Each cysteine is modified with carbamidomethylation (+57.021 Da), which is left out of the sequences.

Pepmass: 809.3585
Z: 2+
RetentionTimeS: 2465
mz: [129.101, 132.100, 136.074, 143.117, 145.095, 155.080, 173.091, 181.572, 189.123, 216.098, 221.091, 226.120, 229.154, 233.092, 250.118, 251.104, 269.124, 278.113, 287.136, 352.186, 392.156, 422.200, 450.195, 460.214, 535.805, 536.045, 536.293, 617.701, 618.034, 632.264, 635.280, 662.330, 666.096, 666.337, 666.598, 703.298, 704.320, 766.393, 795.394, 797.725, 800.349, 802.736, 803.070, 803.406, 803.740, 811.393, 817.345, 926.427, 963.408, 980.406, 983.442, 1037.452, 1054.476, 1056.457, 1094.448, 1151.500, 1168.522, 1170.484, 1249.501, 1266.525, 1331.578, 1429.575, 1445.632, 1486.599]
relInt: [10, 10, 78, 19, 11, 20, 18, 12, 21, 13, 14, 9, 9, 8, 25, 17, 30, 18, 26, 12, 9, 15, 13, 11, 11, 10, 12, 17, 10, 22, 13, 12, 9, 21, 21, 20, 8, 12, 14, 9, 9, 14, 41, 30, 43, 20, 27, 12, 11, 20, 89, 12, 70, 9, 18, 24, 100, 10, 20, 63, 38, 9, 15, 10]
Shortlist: {"ATNYNAGDRSTDYGI": 0.99}
Modified residues: none | Elemental formula: C67H100N20O27 | Calculated monoisotopic mass: 1616.7067 Da | Intensity explained: 62% | Species: Homo sapiens | Observed mass: 1616.702 Da
Fragment assignments: 132.100 = y1, 136.074 = Y immonium, 145.095 = a2, 155.080 = b2-18, 173.091 = b2, 189.123 = y2, 216.098 = internal-TN, 221.091 = internal-YG, 250.118 = internal-NY-28, 269.124 = b3-18, 278.113 = internal-NY, 287.136 = b3, 352.186 = y3, 392.156 = internal-NYN, 422.200 = a4, 450.195 = b4, 460.214 = internal-DRST, 635.280 = b6, 800.349 = parent-18^2, 811.393 = y7, 926.427 = y8, 983.442 = y9, 1037.452 = y10-17, 1054.476 = y10, 1151.500 = b11, 1168.522 = y11, 1249.501 = b12-17, 1266.525 = b12, 1331.578 = y12, 1429.575 = b13, 1445.632 = y13, 1486.599 = b14

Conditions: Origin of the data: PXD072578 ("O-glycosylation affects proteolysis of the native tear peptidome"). The sample analysed here came from Homo sapiens. Experimental condition: material: tear fluid; extract: endogenous peptides (10 kDa filtrate). The peptides were analyzed without enzymatic digestion. Instrument: Orbitrap Eclipse; fragmentation: HCD.